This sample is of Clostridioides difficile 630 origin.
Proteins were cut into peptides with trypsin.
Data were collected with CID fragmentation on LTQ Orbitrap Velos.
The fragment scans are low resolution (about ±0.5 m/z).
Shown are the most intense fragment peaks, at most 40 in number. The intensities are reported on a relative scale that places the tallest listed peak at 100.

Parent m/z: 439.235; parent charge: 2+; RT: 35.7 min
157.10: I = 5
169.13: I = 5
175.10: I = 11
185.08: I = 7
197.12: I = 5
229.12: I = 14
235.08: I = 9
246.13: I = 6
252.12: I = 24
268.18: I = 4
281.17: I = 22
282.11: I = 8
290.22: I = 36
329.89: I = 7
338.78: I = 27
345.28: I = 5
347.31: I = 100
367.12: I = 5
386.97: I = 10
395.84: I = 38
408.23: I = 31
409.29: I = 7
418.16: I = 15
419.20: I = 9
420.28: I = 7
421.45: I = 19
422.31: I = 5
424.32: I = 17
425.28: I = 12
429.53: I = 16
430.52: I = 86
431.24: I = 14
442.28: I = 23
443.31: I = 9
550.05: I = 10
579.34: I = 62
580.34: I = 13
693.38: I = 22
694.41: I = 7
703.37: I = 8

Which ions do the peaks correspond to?
175.10 → y1
185.08 → b2
229.12 → y2-NH3
246.13 → y2
281.17 → b3-H2O
290.22 → y5 2+
345.28 → y3
347.31 → y6 2+
395.84 → y7 2+
418.16 → b4-H2O
430.52 → p-H2O 2+
442.28 → y4
443.31 → y4 isotope
579.34 → y5
580.34 → y5 isotope
693.38 → y6
694.41 → y6 isotope
703.37 → b7

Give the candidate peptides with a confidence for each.
SPNHPVAR
Confidence: confident

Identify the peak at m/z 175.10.
mz=175.10; ion=y1; description=the last residue (R), charge 1+